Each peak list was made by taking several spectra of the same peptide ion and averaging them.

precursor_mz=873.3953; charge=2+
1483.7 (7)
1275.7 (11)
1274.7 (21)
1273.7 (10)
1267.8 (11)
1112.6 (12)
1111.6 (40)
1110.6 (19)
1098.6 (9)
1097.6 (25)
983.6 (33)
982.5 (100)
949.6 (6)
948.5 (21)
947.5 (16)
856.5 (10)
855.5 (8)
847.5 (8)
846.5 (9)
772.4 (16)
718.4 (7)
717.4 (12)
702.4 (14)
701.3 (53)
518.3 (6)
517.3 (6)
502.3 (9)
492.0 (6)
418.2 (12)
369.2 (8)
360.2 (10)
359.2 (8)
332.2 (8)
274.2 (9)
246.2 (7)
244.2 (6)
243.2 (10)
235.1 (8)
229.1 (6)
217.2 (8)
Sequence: MMSEGLDPLAPADENR, 90%
PTMs: none
Explained intensity: 52%
Protein match: Ras-like GTPase YcjX (ycjX, P76046)
Location: 173-188
Annotated peaks: y(3)+ at 418.2; y(6)+ at 701.3; y(7)+ at 772.4; y(9)+ at 982.5; y(9)++ at 492.0; y(10)+ at 1097.6; y(12)+ at 1267.8; y(14)+ at 1483.7; b(2)-NH3+ at 246.2; b(3)-H2O+ at 332.2; b(5)-H2O+ at 518.3; a(2)+ at 235.1; y(6)+ M+1 at 702.4; y(9)+ M+1 at 983.6; y(10)+ M+1 at 1098.6

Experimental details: The sample was taken from Escherichia coli. Dissociation method: HCD. Expect fragment mass errors of up to 0.5 m/z.